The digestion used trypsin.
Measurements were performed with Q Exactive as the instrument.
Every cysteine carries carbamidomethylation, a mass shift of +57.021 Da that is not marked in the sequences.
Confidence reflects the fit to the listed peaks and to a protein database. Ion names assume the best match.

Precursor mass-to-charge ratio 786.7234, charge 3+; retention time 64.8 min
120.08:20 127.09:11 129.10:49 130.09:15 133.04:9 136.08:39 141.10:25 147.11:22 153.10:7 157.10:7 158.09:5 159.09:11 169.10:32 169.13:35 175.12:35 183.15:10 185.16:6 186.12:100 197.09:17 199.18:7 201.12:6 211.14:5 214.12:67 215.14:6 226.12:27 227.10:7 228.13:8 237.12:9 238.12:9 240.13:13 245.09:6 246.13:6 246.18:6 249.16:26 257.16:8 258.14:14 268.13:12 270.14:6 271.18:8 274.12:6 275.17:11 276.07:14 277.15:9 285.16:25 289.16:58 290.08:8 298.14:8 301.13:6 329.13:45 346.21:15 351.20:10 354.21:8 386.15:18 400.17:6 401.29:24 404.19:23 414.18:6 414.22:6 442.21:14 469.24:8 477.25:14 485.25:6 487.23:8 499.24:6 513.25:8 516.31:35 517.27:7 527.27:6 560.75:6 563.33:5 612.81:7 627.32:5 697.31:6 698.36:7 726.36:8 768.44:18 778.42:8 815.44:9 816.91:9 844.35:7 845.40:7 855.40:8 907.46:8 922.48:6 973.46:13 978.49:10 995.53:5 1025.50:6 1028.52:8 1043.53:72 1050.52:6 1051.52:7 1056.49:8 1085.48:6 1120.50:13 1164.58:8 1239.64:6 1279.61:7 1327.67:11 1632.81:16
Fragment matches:
129.10	y(1)-H2O
130.09	y(1)-NH3
133.04	immonium C(cam)
147.11	y(1)
159.09	immonium W
186.12	a(2)
197.09	b(2)-NH3
214.12	b(2)
240.13	int APA
257.16	a(3)
258.14	y(2)-NH3
268.13	b(3)-NH3
275.17	y(2)
285.16	b(3)
329.13	int PAC
346.21	y(3)
354.21	int PQK
400.17	int APAC
442.21	int PACL
469.24	int PQKD
477.25	y(4)
499.24	int CLPQ
726.36	b(7)
778.42	y(7)
816.91	y(14) 2+
907.46	y(8)
978.49	y(9)
1028.52	y(18)-H2O 2+
1164.58	y(10)
1279.61	y(11)
1632.81	y(14)
Match: NVAPACLPQKDWAESTLMAQK, high
Modifications: only the fixed ones
Molecular formula: C102H164N28O32S2
Monoisotopic mass: 2357.1508 Da
Error: -1.0 ppm
Matched intensity: 39%
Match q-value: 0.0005
Precursor neutral mass: 2357.148 Da
Order not fixed by the main ion series: N1-V2, P4-L7, P8-K10, S15-L17